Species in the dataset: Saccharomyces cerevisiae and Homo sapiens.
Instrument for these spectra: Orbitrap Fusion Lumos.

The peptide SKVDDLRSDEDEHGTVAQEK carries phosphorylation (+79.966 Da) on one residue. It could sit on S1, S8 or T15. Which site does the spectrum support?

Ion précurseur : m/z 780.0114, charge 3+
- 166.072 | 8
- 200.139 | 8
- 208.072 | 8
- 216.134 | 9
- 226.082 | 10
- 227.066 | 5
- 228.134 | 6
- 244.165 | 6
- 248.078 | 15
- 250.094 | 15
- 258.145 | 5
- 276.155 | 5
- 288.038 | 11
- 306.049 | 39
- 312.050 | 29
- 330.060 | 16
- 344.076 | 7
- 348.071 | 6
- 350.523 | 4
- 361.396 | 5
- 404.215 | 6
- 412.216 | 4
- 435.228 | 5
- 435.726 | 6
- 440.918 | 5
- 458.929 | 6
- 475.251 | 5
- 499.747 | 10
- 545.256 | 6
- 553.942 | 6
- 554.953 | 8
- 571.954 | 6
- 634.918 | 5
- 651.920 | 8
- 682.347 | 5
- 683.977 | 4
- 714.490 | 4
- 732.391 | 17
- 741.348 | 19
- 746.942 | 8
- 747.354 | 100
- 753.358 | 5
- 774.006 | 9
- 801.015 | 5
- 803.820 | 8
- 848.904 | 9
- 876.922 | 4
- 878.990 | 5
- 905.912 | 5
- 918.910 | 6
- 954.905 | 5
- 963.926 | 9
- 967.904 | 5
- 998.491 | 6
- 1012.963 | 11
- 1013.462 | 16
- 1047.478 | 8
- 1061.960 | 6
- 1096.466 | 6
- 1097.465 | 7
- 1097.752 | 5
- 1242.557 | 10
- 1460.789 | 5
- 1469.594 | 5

Compatible with b2 at 216.134, b5 at 545.256 and y18^2 at 1061.960: S8. Not compatible: S1. There is a fit between y7 at 732.391, b13^2 at 803.820 and b12 at 1469.594 and S8, and none between y7 at 732.391, b13^2 at 803.820 and b12 at 1469.594 and T15. The location is S8: SKVDDLRS[+79.9663]DEDEHGTVAQEK.

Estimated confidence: 99%
Peak identities: 216.13 -> b2; 258.15 -> y2-H2O; 276.16 -> y2; 404.22 -> y3; 412.22 -> b4-H2O; 435.23 -> y8^2; 475.25 -> y4; 499.75 -> y9^2; 545.26 -> b5; 732.39 -> y7; 747.35 -> p-H3PO4^3; 774.01 -> p-H2O^3; 803.82 -> b13^2; 905.91 -> y16-H3PO4^2; 918.91 -> b17-H3PO4^2; 954.91 -> y16^2; 967.90 -> b17^2; 998.49 -> y9; 1012.96 -> y18-H3PO4^2; 1013.46 -> y18-H3PO4^2+i; 1047.48 -> b19-H3PO4^2; 1061.96 -> y18^2; 1096.47 -> b9; 1097.47 -> b9+i; 1242.56 -> y11; 1469.59 -> b12